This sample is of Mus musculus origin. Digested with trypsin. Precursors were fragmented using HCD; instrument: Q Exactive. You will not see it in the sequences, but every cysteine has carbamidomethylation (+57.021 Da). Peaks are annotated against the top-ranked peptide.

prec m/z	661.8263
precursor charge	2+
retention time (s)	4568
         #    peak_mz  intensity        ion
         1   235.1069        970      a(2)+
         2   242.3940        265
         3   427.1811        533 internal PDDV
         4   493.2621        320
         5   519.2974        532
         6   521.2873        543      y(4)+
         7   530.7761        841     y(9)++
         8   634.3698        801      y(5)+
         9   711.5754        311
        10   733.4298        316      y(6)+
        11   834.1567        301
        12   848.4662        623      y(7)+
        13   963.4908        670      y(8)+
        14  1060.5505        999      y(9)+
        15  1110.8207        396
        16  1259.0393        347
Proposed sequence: DFPDDVIQFAR
Match probability: 0.99
Formula: C60H87N15O19
Monoisotopic mass: 1321.6303 Da
Matched intensity: 72%
Backbone bonds with an ion: 6 of 10
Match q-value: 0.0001
Order not shown by the fragments: D1-F2, Q8-R11